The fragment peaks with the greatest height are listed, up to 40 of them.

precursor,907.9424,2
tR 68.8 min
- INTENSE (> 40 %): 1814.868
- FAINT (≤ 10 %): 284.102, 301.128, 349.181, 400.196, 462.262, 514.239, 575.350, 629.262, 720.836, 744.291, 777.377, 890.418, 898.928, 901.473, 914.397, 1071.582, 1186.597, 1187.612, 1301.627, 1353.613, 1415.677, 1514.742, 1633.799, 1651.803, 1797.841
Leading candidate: YHVNDDGLYYLISSR
How sure: 0.99
Close rivals: -
Elemental formula: C82H119N21O26 | Calculated monoisotopic mass: 1813.8635 Da | Precursor mass error: +3.7 ppm | Intensity explained: 91% | Measured neutral mass: 1813.870 Da
Assignments:
| m/z | ion |
|---|---|
| 301.128 | b2 |
| 349.181 | y3 |
| 400.196 | b3 |
| 462.262 | y4 |
| 514.239 | b4 |
| 575.350 | y5 |
| 629.262 | b5 |
| 744.291 | b6 |
| 898.928 | p-H2O 2+ |
| 901.473 | y7 |
| 914.397 | b8 |
| 1071.582 | y9 |
| 1186.597 | y10 |
| 1301.627 | y11 |
| 1353.613 | b11 |
| 1415.677 | y12 |
| 1514.742 | y13 |
| 1633.799 | y14-H2O |
| 1651.803 | y14 |
| 1814.868 | p |

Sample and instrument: Proteolysis was carried out with trypsin. Spectrometer: timsTOF Pro.